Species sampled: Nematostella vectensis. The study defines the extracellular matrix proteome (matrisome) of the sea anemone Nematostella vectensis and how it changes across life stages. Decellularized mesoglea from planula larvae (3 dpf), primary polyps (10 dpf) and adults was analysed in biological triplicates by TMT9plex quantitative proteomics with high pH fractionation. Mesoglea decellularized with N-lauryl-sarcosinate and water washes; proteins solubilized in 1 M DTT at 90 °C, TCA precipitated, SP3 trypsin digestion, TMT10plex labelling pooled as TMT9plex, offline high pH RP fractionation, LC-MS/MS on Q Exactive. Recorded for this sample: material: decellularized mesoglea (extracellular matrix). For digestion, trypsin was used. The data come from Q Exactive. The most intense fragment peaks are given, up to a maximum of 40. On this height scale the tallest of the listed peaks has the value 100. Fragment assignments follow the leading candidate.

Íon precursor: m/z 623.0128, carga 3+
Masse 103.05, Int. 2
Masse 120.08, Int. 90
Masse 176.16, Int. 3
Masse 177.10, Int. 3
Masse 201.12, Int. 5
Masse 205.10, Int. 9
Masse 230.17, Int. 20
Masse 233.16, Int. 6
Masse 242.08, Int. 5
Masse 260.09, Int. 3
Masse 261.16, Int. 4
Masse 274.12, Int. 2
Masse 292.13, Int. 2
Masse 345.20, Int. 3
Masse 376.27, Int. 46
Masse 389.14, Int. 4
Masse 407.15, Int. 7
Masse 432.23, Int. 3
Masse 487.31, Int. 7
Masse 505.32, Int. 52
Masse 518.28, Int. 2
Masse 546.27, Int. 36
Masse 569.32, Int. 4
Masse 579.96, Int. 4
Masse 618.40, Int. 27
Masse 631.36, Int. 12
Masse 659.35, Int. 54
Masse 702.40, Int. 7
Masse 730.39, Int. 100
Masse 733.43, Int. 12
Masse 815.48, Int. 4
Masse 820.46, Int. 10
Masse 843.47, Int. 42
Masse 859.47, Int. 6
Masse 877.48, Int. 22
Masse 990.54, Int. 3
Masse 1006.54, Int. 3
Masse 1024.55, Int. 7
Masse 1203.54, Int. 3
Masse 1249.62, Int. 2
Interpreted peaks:
b5 730.39
Imm-F 120.08
b4 659.35
y2 505.32
y1 376.27
b6 843.47
b3 546.27
y3 618.40
y6 877.48
cleaved tag 230.17
y4 733.43
a4 631.36
y5 820.46
int(FG) 205.10
y7 1024.55
a5 702.40
int(FGSD) 407.15
y2-H2O 487.31
int(LF-CO) 233.16
y6-H2O 859.47
int(GSD-H2O) 242.08
a6 815.48
y8++ 569.32
int(LF) 261.16
int(GSD) 260.09
b1 345.20
int(FG-CO) 177.10
y7-H2O 1006.54
b2 432.23
b7 990.54
int(FGS) 292.13
a3 518.28
b10 1249.62
int(FGS-H2O) 274.12
Likeliest peptide: (+229.16)-DSNLALFGSDLEK(+229.16) 99%
Calculated mass: 1866.0140 Da
Intensity explained: 97%
Backbone bonds with an ion: 12 of 12
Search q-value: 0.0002
Residues the ladder does not order: none